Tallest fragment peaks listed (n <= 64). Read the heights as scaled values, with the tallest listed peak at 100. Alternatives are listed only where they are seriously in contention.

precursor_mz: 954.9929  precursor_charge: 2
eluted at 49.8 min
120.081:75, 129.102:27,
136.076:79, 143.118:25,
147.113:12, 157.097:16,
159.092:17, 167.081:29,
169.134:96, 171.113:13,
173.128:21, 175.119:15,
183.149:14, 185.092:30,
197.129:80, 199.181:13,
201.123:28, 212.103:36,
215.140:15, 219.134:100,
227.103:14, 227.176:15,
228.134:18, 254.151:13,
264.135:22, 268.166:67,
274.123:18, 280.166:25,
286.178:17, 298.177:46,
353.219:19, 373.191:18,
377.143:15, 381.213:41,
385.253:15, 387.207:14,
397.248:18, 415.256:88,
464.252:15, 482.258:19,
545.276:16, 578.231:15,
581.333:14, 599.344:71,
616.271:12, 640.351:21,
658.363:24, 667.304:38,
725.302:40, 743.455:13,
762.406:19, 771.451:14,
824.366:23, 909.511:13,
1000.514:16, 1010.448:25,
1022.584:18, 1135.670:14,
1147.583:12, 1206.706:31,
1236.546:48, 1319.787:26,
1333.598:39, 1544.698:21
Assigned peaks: 219.134 = y2, 415.256 = y4, 599.344 = y6, 762.406 = y7, 286.178 = b3, 545.276 = b5, 658.363 = b6, 771.451 = b7, 1000.514 = b9, 1147.583 = b10, 201.123 = y2-18, 397.248 = y4-18, 581.333 = y6-18, 268.166 = b3-18, 640.351 = b6-18, 743.455 = a7, 280.166 = internal PVT-18, 298.177 = internal PVT, 373.191 = internal LVC[+57.0215], 381.213 = internal PSPV, 387.207 = internal C[+57.0215]LI, 120.081 = F immonium, 136.076 = Y immonium
Best match: ATLVC[+57.0215]LINDFYPSPVTV [0.99]
PTMs: carbamidomethylation on C5; Theoretical neutral mass: 1907.9703 Da; Mass error: +0.5 ppm; Explained intensity: 45%; Backbone bonds with an ion: 9 of 16; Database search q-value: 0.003; Precursor neutral mass: 1907.971 Da; Termini: one end was not made by the enzyme

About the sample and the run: Enzymatic digestion was performed using trypsin. Mass spectrometer: Q Exactive HF. Fragmentation method: HCD.